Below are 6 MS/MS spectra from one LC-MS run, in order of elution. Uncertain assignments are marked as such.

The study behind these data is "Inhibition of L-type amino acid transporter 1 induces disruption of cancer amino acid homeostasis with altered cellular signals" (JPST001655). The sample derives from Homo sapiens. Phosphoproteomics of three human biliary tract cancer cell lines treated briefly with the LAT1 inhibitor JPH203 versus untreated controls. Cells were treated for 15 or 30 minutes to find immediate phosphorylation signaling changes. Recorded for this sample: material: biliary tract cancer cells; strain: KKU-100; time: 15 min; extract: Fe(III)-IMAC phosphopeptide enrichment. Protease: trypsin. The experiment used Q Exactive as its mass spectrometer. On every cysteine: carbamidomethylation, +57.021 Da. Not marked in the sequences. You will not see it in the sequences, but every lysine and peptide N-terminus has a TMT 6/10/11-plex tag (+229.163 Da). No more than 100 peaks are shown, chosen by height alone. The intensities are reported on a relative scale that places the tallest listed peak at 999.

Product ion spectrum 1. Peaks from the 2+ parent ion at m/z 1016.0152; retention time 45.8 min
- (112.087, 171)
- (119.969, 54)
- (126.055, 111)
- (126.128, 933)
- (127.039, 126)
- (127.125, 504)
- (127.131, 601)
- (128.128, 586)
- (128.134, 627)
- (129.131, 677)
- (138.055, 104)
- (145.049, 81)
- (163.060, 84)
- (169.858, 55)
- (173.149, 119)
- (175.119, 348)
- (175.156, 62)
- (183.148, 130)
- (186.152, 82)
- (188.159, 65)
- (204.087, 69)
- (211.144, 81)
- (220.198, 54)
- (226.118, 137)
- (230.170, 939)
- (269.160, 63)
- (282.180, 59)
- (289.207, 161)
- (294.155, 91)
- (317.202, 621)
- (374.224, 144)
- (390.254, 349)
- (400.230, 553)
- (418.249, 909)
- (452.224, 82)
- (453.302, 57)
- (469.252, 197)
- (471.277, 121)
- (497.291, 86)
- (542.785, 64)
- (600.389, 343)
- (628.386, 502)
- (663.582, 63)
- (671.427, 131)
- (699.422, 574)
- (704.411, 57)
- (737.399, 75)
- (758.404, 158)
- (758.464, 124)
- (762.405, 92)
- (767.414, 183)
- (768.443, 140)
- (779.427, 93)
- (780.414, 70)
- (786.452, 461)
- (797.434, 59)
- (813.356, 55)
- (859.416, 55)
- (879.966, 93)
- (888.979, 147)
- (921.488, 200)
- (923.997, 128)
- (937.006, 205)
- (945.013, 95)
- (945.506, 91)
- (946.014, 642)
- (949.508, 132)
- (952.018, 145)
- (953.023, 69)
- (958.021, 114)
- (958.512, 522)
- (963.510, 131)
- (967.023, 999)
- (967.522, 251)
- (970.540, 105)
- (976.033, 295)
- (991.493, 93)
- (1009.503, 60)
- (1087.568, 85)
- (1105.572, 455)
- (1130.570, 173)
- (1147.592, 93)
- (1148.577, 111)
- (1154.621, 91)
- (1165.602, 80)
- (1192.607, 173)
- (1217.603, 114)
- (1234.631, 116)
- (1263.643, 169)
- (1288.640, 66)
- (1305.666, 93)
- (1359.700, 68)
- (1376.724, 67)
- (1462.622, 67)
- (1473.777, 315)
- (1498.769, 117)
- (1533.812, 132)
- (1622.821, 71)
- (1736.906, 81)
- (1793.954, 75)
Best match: STPLASPSPSPGRS(+79.97)PQR 95%
Theoretical neutral mass: 2030.0149 Da | Intensity explained: 64% | Order not shown by the fragments: P3-L4, P7-S8, P9-S10, P11-S14, P15-Q16
Peak assignments: 967.02 precursor-H3PO4^2; 230.17 tag ion; 126.13 tag reporter; 418.25 b2; 129.13 tag reporter; 128.13 tag reporter; 317.20 b1; 127.13 tag reporter; 128.13 tag reporter; 699.42 b5; 400.23 y3; 127.13 tag reporter; 628.39 b4; 786.45 b6; 390.25 a2; 175.12 y1; 600.39 a4; 967.52 precursor-H3PO4^2 13C; 469.25 y4-H3PO4; 767.41 b14-H3PO4^2; 112.09 imm R-NH3; 289.21 a1; 758.40 y15-H3PO4^2; 768.44 b6-H2O; 226.12 PQ internal; 1533.81 b14-H3PO4; 963.51 y9-H3PO4; 671.43 a5; 183.15 PL-CO internal; 758.46 a6; 1234.63 y12-H3PO4; 970.54 b8; 879.97 b16-H3PO4^2; 1305.67 y13-H3PO4; 779.43 y7-H3PO4; 1147.59 y11-H3PO4; 1154.62 b10; 497.29 b3-H2O; 211.14 PL internal; 282.18 PLA internal

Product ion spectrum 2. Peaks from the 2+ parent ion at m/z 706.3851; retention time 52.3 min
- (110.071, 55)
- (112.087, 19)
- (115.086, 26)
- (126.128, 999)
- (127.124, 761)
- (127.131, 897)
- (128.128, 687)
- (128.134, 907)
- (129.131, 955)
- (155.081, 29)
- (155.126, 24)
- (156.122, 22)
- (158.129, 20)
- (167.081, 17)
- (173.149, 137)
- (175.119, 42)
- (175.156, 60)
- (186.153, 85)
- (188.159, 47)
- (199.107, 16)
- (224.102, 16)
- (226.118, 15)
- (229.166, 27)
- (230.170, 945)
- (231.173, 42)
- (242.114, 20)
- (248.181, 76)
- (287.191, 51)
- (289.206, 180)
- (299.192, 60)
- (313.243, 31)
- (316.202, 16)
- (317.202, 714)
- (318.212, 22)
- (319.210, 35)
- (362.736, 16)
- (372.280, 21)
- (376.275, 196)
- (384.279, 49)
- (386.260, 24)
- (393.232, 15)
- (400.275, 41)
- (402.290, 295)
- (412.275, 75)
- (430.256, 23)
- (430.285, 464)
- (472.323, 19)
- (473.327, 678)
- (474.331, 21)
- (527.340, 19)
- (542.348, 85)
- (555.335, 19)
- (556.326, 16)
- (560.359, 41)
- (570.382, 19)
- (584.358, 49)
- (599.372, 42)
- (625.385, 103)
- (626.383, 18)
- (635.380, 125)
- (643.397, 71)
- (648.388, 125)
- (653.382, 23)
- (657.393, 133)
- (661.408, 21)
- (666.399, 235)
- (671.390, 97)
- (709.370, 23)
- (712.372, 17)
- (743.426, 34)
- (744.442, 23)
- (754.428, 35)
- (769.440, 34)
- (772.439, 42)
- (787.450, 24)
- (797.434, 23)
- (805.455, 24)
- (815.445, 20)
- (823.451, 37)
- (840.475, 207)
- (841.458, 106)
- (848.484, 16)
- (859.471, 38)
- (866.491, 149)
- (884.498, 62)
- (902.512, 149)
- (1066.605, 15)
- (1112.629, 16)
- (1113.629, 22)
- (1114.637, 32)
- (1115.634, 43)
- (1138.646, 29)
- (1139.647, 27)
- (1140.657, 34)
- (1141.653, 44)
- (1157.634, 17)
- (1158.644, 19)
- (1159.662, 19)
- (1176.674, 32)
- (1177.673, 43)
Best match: SLPGSTS(+79.97)PK 85% / SLPGST(+79.97)SPK 10%
Positional isomers that this scan does not fully resolve.
Theoretical neutral mass: 1410.7525 Da | Intensity explained: 76% | Order not shown by the fragments: none
Peak assignments (top candidate): 126.13 tag reporter; 129.13 tag reporter; 230.17 tag ion; 128.13 tag reporter; 127.13 tag reporter; 127.12 tag reporter; 317.20 b1; 128.13 tag reporter; 473.33 y2; 430.29 b2; 402.29 a2; 376.28 y1; 289.21 a1; 657.39 precursor-H3PO4^2; 841.46 b7-H3PO4; 671.39 b5; 542.35 y3-H3PO4; 412.28 b2-H2O; 643.40 y4-H3PO4; 884.50 y7-H3PO4; 584.36 b4; 231.17 tag ion 13C; 772.44 b6; 754.43 b6-H2O; 155.08 PG internal; 787.45 y6-H3PO4; 744.44 a6; 653.38 b5-H2O; 474.33 y2 13C; 242.11 PGS internal; 527.34 b3; 224.10 PGS-H2O internal

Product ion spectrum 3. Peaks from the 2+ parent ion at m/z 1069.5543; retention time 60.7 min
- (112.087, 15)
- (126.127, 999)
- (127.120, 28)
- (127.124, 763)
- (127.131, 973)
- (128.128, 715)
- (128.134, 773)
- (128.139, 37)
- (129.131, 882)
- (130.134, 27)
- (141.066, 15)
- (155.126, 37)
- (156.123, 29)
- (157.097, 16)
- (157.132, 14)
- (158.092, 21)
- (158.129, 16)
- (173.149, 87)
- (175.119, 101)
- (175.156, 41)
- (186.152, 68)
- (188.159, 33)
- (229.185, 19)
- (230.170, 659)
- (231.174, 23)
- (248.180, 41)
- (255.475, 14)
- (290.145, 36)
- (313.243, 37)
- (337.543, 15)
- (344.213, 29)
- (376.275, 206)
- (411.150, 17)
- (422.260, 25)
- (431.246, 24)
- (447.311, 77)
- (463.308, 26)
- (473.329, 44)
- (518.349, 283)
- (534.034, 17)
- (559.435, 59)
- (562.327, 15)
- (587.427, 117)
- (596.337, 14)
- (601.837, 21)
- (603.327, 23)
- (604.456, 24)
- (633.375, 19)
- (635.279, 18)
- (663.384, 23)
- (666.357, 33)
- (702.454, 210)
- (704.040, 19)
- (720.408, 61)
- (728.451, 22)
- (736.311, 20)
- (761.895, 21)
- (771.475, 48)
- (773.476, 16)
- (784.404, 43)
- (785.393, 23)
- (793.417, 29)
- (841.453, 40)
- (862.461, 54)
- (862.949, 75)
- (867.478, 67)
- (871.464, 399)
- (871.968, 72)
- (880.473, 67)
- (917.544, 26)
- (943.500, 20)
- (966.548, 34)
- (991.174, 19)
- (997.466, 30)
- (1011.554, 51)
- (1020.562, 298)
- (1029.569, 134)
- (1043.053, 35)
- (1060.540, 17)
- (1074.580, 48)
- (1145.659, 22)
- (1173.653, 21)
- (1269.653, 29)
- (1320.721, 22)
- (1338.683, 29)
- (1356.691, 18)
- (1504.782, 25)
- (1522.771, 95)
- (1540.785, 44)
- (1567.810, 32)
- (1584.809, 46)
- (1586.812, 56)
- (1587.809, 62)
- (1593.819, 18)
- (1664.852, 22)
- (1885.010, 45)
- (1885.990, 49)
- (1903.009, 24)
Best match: KDS(+79.97)SSEVFSDAAK 95%
Theoretical neutral mass: 2137.0913 Da | Intensity explained: 75% | Order not shown by the fragments: S4-E6
Peak assignments: 126.13 tag reporter; 127.13 tag reporter; 129.13 tag reporter; 128.13 tag reporter; 127.12 tag reporter; 128.13 tag reporter; 230.17 tag ion; 1020.56 precursor-H3PO4^2; 518.35 y3; 702.45 b2; 376.28 y1; 587.43 b1; 1522.77 b10-H3PO4; 447.31 y2; 867.48 y6; 720.41 y5; 559.44 a1; 771.48 b3-H3PO4; 1074.58 b6-H3PO4; 841.45 a3; 128.14 tag reporter; 966.55 y7; 1269.65 y10; 1338.68 y11-H3PO4; 127.12 tag reporter; 130.13 tag reporter; 231.17 tag ion 13C; 1320.72 b8-H3PO4; 1664.85 b12-H3PO4; 1173.65 b7-H3PO4; 761.90 b10-H3PO4^2; 633.38 y4; 1593.82 b11-H3PO4; 1060.54 precursor-H2O^2

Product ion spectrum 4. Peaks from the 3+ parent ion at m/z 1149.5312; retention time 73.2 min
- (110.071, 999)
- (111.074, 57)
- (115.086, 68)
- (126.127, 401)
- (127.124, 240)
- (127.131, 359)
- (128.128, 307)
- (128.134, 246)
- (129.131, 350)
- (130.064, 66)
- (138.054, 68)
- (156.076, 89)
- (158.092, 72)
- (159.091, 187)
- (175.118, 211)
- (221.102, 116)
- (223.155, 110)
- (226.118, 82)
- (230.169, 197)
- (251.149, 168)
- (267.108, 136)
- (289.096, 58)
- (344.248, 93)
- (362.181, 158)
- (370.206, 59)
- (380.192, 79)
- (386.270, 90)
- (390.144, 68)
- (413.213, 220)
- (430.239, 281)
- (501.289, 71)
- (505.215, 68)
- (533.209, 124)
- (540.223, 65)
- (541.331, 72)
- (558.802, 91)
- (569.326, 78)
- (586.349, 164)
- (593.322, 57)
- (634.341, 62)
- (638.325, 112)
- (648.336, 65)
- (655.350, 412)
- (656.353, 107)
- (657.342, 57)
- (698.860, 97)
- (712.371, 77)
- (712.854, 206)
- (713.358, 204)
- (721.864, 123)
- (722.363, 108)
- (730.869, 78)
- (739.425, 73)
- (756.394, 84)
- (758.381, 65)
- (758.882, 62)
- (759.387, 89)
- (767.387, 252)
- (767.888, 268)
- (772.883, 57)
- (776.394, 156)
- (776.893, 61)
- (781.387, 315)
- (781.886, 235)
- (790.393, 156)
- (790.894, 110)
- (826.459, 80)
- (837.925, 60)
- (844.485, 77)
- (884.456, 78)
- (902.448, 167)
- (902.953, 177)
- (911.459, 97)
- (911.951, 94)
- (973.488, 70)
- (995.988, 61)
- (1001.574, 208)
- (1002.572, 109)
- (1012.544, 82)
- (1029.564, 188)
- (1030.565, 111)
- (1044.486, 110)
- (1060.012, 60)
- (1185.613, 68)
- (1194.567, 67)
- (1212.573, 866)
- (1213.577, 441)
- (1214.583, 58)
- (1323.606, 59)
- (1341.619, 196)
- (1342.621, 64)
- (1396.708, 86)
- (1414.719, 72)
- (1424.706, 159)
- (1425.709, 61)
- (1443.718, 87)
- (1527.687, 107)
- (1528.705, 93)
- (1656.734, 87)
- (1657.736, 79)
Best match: RAELGSWSS(+79.97)QEHLEWEPACQTPQPSAR 95% / RAELGSWS(+79.97)SQEHLEWEPACQTPQPSAR 5%
Positional isomers that this scan does not fully resolve.
Theoretical neutral mass: 3445.5714 Da | Intensity explained: 68% | Order not shown by the fragments: A2-E3, L4-W7, S9-L13, P17-A18, P22-Q23, P24-A26
Peak assignments (top candidate): 110.07 imm H; 1212.57 y11; 1213.58 y11 13C; 655.35 y6; 126.13 tag reporter; 127.13 tag reporter; 129.13 tag reporter; 128.13 tag reporter; 430.24 y4; 128.13 tag reporter; 127.12 tag reporter; 413.21 y4-NH3; 175.12 y1; 1001.57 a7; 230.17 tag ion; 1341.62 y12; 1029.56 b7; 159.09 imm W; 251.15 HL internal; 586.35 b3; 362.18 EHL-H2O internal; 790.39 b12-H3PO4^2; 267.11 EH internal; 721.86 b11-H3PO4^2; 638.33 y6-NH3; 1030.57 b7 13C; 223.16 HL-CO internal; 1044.49 y9; 790.89 b12-H3PO4^2 13C; 1002.57 a7 13C; 722.36 b11-H3PO4^2 13C; 656.35 y6 13C; 1527.69 y13; 911.46 b14-H3PO4^2; 558.80 b8^2; 386.27 b1; 1656.73 y14; 756.39 y7; 226.12 PQ internal; 1012.54 b7-NH3; 826.46 b6-NH3; 1657.74 y14 13C; 380.19 EHL internal; 569.33 b3-NH3; 884.46 y8; 739.43 b5-NH3; 158.09 y1-NH3; 1185.61 b9-H3PO4; 390.14 CQT internal; 1194.57 y11-H2O; 1342.62 y12 13C; 1323.61 y12-H2O; 289.10 CQ internal; 1214.58 y11 13C2; 111.07 imm H 13C; 657.34 b10-H3PO4^2

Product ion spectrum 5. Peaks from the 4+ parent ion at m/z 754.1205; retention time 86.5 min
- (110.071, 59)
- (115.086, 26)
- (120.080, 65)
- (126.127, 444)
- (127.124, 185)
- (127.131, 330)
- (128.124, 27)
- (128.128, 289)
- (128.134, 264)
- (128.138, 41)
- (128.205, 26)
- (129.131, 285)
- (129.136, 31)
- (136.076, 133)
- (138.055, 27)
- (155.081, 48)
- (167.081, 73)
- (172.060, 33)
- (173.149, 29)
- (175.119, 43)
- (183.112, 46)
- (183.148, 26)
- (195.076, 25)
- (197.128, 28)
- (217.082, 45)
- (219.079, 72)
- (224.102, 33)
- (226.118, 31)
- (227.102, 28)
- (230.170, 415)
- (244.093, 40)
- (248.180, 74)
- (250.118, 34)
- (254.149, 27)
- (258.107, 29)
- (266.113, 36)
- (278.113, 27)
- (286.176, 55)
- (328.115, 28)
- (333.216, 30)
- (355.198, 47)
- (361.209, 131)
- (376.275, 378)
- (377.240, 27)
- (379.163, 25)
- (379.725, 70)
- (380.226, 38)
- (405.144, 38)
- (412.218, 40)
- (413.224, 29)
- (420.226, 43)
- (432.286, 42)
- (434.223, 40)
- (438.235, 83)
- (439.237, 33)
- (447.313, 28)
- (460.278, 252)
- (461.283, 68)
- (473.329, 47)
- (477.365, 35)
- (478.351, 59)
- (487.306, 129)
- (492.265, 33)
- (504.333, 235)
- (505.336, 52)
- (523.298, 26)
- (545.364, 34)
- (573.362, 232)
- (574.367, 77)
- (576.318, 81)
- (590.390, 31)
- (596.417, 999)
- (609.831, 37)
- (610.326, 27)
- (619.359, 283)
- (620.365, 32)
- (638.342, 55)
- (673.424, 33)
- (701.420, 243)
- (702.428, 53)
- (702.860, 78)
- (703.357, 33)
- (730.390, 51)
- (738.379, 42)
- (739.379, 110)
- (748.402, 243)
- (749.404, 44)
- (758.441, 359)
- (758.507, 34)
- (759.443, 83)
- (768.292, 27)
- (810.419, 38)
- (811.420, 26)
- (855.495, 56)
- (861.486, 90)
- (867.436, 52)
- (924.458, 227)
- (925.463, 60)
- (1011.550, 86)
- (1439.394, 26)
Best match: MVIQGPSS(+79.97)PQGEAM(+15.99)VTDVLEDQK 60% / MVIQGPSSPQGEAM(+15.99)VT(+79.97)DVLEDQK 25% / MVIQGPS(+79.97)SPQGEAM(+15.99)VTDVLEDQK 10%
Positional isomers that this scan does not fully resolve.
Peak assignments (top candidate): 126.13 tag reporter; 230.17 tag ion; 376.28 y1; 758.44 b5; 127.13 tag reporter; 128.13 tag reporter; 129.13 tag reporter; 619.36 y3; 128.13 tag reporter; 460.28 b2; 701.42 b4; 748.40 y4; 504.33 y2; 573.36 b3; 127.12 tag reporter; 361.21 b1; 487.31 y2-NH3; 861.49 y5; 1011.55 b8-H3PO4; 759.44 b5 13C; 702.86 y10-H2O^2; 574.37 b3 13C; 219.08 AM(+15.99) internal; 461.28 b2 13C; 855.50 b6; 702.43 b4 13C; 505.34 y2 13C; 730.39 y4-H2O; 155.08 GP internal; 217.08 TD internal; 749.40 y4 13C; 738.38 y11-H2O^2; 432.29 a2; 128.14 tag reporter; 244.09 DQ internal; 405.14 GEAM(+15.99) internal; 545.36 a3; 703.36 y10-H2O^2 13C; 673.42 a4; 620.37 y3 13C; 226.12 PQ internal; 129.14 tag reporter; 333.22 a1; 258.11 GEA internal; 128.12 tag reporter

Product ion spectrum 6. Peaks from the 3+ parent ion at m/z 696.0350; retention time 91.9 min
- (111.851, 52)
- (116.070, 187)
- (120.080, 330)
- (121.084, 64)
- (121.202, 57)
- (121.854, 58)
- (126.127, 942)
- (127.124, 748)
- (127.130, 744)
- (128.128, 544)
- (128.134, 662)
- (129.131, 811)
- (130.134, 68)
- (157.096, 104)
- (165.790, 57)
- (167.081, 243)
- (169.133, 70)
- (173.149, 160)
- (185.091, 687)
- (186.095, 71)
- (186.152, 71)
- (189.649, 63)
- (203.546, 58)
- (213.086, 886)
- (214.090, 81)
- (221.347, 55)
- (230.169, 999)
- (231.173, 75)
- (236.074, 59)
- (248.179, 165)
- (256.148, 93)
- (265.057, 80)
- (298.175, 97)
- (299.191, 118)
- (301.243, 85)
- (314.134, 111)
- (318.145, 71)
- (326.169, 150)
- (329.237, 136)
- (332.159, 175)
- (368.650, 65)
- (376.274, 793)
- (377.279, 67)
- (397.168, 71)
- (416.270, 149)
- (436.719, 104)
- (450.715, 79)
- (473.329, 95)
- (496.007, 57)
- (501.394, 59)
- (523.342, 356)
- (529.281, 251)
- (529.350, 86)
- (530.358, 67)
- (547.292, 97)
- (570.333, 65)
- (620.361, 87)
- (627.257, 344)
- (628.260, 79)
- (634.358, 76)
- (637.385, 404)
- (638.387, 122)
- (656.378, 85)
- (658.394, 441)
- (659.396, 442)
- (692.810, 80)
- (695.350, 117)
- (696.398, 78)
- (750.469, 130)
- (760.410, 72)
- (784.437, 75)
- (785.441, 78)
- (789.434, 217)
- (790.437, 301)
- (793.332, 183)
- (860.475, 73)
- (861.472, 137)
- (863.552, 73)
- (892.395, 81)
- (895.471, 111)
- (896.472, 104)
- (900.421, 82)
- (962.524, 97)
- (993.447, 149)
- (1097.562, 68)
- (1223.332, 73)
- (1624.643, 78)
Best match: S(+79.97)TEPSVTPDLLNFK 90% / ST(+79.97)EPSVTPDLLNFK 10%
Positional isomers that this scan does not fully resolve.
Theoretical neutral mass: 2085.0801 Da | Intensity explained: 55% | Order not shown by the fragments: T2-E3, P4-D9
Peak assignments (top candidate): 230.17 tag ion; 126.13 tag reporter; 129.13 tag reporter; 376.27 y1; 127.12 tag reporter; 127.13 tag reporter; 128.13 tag reporter; 128.13 tag reporter; 637.39 y3; 523.34 y2; 627.26 b3; 120.08 imm F; 529.28 b3-H3PO4; 793.33 b5-H2O; 326.17 PDL internal; 993.45 b7-H2O; 750.47 y4; 638.39 y3 13C; 314.13 EPS internal; 298.18 VTP internal; 620.36 y3-NH3; 892.40 b6-H2O; 628.26 b3 13C; 231.17 tag ion 13C; 863.55 y5; 397.17 b1; 130.13 tag reporter; 377.28 y1 13C; 121.08 imm F 13C